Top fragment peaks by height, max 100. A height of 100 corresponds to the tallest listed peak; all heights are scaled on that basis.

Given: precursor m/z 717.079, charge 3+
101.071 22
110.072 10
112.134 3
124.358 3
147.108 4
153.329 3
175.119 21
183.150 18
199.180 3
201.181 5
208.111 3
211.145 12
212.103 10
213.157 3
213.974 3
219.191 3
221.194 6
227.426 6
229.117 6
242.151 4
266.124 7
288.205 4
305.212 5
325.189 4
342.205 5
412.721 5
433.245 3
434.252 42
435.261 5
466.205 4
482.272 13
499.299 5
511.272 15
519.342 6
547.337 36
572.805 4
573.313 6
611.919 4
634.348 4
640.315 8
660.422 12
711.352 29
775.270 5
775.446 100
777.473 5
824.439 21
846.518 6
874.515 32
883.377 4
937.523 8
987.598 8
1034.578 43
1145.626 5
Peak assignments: 101.071 -> Q immonium; 110.072 -> H immonium; 175.119 -> y(1); 183.150 -> int(PL-28); 211.145 -> int(PL); 213.157 -> int(VL); 229.117 -> int(ID); 242.151 -> int(LQ); 266.124 -> int(HQ); 305.212 -> tag ion; 412.721 -> y(7)^2; 434.252 -> b(1); 466.205 -> int(AEHQ); 511.272 -> y(4); 519.342 -> a(2); 547.337 -> b(2); 572.805 -> y(10)-18^2; 573.313 -> y(10)-17^2; 640.315 -> y(5); 660.422 -> b(3); 711.352 -> y(6); 775.446 -> b(4); 824.439 -> y(7); 846.518 -> a(5); 874.515 -> b(5); 937.523 -> y(8); 987.598 -> b(6); 1034.578 -> y(9)
Leading candidate: [iTRAQ8plex]-ELIDVLQPLIAEHQAR [high]
Modified residues: an iTRAQ 8-plex tag on the N-terminus | Molecular formula: C89[13C]7H161N26[15N]O28 | Monoisotopic mass: 2148.2210 Da | Intensity explained: 80% | Bond coverage: 13 of 15 | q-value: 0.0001 | Organism: Capra hircus | Observed mass: 2148.215 Da | Residues whose order the peaks leave open: H13-A15

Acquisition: The origin of the sample is Capra hircus. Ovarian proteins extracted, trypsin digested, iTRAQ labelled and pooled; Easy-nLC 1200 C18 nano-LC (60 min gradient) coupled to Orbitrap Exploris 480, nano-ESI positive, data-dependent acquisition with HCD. Experimental condition: strain: Anhui white goat; material: ovary; itraq mix: prepubertal and pubertal ovaries. Protein cleavage by trypsin.